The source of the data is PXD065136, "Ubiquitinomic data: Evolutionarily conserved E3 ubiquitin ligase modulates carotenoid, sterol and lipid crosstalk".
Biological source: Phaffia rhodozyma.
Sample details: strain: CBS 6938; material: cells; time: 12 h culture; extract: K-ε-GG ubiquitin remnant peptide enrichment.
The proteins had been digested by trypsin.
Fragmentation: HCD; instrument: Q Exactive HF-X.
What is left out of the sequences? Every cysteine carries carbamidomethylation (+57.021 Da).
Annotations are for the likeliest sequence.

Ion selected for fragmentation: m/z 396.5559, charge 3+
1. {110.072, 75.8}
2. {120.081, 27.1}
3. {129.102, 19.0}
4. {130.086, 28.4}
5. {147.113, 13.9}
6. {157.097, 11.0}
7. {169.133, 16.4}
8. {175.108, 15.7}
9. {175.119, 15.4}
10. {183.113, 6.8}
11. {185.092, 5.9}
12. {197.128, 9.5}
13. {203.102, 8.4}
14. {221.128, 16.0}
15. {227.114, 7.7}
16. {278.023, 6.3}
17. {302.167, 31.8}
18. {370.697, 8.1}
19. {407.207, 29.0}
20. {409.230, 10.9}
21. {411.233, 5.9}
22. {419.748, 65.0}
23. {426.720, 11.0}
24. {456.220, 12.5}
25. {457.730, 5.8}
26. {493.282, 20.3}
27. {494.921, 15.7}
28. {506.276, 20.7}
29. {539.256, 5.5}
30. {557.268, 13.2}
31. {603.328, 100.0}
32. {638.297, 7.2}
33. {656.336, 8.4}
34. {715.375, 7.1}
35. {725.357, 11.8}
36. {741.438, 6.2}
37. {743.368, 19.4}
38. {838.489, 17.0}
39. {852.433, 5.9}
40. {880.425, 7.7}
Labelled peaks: 147.11 y1+, 741.44 y6+, 838.49 y7+, 419.75 y7++, 493.28 y8++, 203.10 b2+, 129.10 y1-H2O+, 130.09 y1-NH3+, 411.23 y7-NH3++, 185.09 b2-H2O+, 557.27 b5-H2O+, 175.11 a2+, 120.08 immonium F
ID: TTFPQRPNVK
Match confidence: 90%
Alternatives: none found
Modifications: none; Elemental formula: C53H86N16O15; Calculated mass: 1186.6459 Da; Precursor error: +0.0 ppm; Intensity explained: 34%; Bond coverage: 4 of 9; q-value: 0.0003; Protein: isoleucine--tRNA ligase (A0A0F7SEW6); Protein's organism: Phaffia rhodozyma